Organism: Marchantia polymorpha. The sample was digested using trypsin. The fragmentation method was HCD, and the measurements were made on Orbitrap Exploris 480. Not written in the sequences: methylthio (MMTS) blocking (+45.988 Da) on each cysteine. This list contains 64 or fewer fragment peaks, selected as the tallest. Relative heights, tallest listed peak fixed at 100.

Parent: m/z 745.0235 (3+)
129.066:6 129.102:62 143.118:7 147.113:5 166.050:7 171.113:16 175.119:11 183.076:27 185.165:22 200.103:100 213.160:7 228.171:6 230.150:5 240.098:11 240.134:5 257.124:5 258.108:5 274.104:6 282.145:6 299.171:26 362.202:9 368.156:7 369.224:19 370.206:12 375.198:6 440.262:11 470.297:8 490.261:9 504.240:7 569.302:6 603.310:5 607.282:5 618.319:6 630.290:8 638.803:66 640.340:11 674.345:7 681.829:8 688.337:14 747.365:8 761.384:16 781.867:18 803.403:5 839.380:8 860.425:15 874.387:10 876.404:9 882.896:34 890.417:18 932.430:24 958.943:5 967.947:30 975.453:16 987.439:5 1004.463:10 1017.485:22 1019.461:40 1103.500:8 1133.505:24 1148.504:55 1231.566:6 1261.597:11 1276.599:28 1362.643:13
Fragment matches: 147.11 (y1), 362.20 (y4), 490.26 (y5), 618.32 (y6), 747.37 (y7), 876.40 (y8), 1004.46 (y9), 1133.51 (y10), 1261.60 (y11), 1362.64 (y12), 681.83 (y12++), 781.87 (y14++), 839.38 (y15++), 882.90 (y16++), 932.43 (y17++), 967.95 (y18++), 1017.49 (y19++), 200.10 (b2), 299.17 (b3), 370.21 (b4), 129.10 (y1-H2O), 987.44 (y9-NH3), 874.39 (y16-NH3++), 958.94 (y18-H2O++), 183.08 (b2-NH3), 282.15 (b3-NH3), 143.12 (int VA-CO), 171.11 (int VA), 230.15 (int TK), 240.10 (int EQ-H2O), 257.12 (int QQ), 258.11 (int EQ), 274.10 (int SDA)
Peptide matches:
#1 AQVAVSDAETKEQEEQQGSAK | near certain, 99%
Modified residues: none
Explained intensity: 55%
Cleavages seen: 16 of 20
Measured neutral mass: 2232.049 Da
Residues whose order the peaks leave open: A1-Q2, A8-E9, G18-A20
Probable co-eluting peptide: IVKEEESAVEAER, 2+, precursor 744.88. Ions: 175.12 (y1), 213.16 (b2), 375.20 (y3), 470.30 (b4), 504.24 (y4), 603.31 (y5), 674.35 (y6), 890.42 (y8), 1019.46 (y9), 1148.50 (y10), 1276.60 (y11)